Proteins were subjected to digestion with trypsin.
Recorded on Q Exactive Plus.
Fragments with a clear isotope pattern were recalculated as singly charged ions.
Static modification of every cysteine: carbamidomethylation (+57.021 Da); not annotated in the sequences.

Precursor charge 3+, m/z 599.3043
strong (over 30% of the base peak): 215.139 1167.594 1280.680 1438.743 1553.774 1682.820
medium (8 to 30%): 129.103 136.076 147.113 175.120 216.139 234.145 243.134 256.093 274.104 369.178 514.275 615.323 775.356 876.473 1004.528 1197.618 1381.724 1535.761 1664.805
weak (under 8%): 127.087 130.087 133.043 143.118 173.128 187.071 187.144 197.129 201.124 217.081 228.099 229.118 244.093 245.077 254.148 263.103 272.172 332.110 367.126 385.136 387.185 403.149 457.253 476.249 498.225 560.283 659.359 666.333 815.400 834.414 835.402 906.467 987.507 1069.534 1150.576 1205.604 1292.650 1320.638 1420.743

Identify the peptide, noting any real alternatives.
LEN(+0.98)GTIYQRPFGGQSK
How sure: confident, 98%

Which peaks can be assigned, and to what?
147.113: y1+ | 234.145: y2+ | 476.249: y5+ | 876.473: y8+ | 1004.528: y9+ | 1167.594: y10+ | 1280.680: y11+ | 1381.724: y12+ | 1438.743: y13+ | 1553.774: y14+ | 1682.820: y15+ | 243.134: b2+ | 129.103: y1-H2O+ | 130.087: y1-NH3+ | 216.139: y2-H2O+ | 987.507: y9-NH3+ | 1150.576: y10-NH3+ | 1420.743: y13-H2O+ | 1535.761: y14-H2O+ | 1664.805: y15-H2O+ | 498.225: b5-H2O+ | 775.356: b7-NH3+ | 215.139: a2+ | 217.081: internal-EN(+0.98)-CO | 245.077: internal-EN(+0.98) | 256.093: internal-N(+0.98)GT-H2O | 274.104: internal-N(+0.98)GT | 387.185: internal-N(+0.98)GTI | 403.149: internal-EN(+0.98)GT | 136.076: immonium Y

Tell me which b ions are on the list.
b2.